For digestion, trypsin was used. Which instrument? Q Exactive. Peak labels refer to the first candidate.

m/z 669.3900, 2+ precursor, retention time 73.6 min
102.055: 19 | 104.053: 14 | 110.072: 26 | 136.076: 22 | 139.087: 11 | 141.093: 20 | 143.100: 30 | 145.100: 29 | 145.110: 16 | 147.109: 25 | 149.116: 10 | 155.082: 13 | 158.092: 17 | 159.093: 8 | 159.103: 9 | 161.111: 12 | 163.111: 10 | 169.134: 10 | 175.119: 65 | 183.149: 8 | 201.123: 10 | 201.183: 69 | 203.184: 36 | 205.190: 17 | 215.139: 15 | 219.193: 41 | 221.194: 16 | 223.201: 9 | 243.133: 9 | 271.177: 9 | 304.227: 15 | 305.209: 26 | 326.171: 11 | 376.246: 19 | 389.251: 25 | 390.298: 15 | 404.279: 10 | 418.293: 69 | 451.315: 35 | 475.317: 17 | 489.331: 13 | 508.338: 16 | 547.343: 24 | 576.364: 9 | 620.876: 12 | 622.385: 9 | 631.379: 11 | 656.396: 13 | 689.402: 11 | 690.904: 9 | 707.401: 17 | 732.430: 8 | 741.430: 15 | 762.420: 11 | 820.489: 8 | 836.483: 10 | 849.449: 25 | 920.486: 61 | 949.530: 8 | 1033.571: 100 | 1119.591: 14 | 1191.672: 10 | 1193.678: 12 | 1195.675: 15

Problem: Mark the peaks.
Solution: 175.119 [y1] | 389.251 [y3] | 631.379 [y5] | 762.420 [y6] | 849.449 [y7] | 920.486 [y8] | 418.293 [b1] | 489.331 [b2] | 576.364 [b3] | 707.401 [b4] | 820.489 [b5] | 949.530 [b6] | 158.092 [y1-NH3] | 271.177 [y2-NH3] | 689.402 [b4-H2O] | 390.298 [a1] | 102.055 [E immonium] | 104.053 [M immonium]

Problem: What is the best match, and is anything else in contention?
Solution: (itraq8)-LASMLETLR
P(correct): 99%
Next best: none

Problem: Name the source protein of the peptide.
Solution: Caveolae-associated protein 3 (CAVIN3, Q969G5), residues 32 to 40.

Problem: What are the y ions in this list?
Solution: y1, y3, y5, y6, y7 and y8.

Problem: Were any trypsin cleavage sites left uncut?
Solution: Zero missed sites.

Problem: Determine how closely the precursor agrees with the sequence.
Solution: Calculated m/z 669.3918 implies an error of -2.7 ppm.